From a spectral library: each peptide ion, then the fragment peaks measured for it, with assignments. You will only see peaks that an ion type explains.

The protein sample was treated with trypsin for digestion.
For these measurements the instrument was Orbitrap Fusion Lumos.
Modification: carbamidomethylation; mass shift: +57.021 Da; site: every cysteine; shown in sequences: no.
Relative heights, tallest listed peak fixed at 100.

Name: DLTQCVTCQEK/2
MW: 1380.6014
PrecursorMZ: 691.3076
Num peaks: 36
101.071 7 Q immonium
129.102 6 y1-H2O
130.086 4 y1-NH3
133.043 4 C(cam) immonium
147.113 8 y1
201.123 85 a2
212.103 7 TQ-H2O internal
229.118 35 b2
230.113 25 TQ internal
258.144 7 y2-H2O
262.085 4 TC internal
276.155 6 y2
289.096 8 QC internal
312.155 15 b3-H2O
330.164 11 b3
343.142 4 CVT-H2O internal
361.152 6 CVT internal
386.203 6 y3-H2O
387.186 8 y3-NH3
390.143 12 TQC internal
404.214 9 y3
418.139 6 CQE internal
440.213 7 b4-H2O
489.209 5 TQCV internal
564.244 31 y4
618.255 7 b5
648.264 3 y5-NH3
665.291 77 y5
764.358 43 y6
906.370 3 y7-H2O
907.361 8 y7-NH3
924.389 100 y7
1034.436 20 y8-H2O
1052.445 23 y8
1135.486 5 y9-H2O
1153.493 25 y9
Reliability: 0.99

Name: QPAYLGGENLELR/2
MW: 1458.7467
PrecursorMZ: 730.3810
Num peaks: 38
136.075 34 Y immonium
158.092 1 y1-NH3
169.097 2 PA internal
175.119 9 y1
198.123 1 a2
207.113 16 AY-CO internal
208.108 21 b2-H2O
209.091 4 b2-NH3
226.118 2 b2
235.107 2 AY internal
271.176 2 y2-NH3
279.144 3 b3-H2O
280.128 3 b3-NH3
288.202 16 y2
297.156 2 b3
332.161 2 PAY internal
417.246 3 y3
442.207 4 b4-H2O
443.191 13 b4-NH3
530.328 2 y4
555.296 2 b5-H2O
556.279 2 b5-NH3
613.302 1 b6-NH3
644.372 8 y5
773.412 4 y6
798.375 2 b8-H2O
830.435 15 y7
869.440 1 y8-H2O
870.429 4 y8-NH3
887.456 100 y8
912.422 4 b9-H2O
983.522 2 y9-NH3
1000.540 45 y9
1025.503 2 b10-H2O
1154.544 8 b11-H2O
1163.600 14 y10
1234.639 30 y11
1267.627 1 b12-H2O
Reliability: 0.99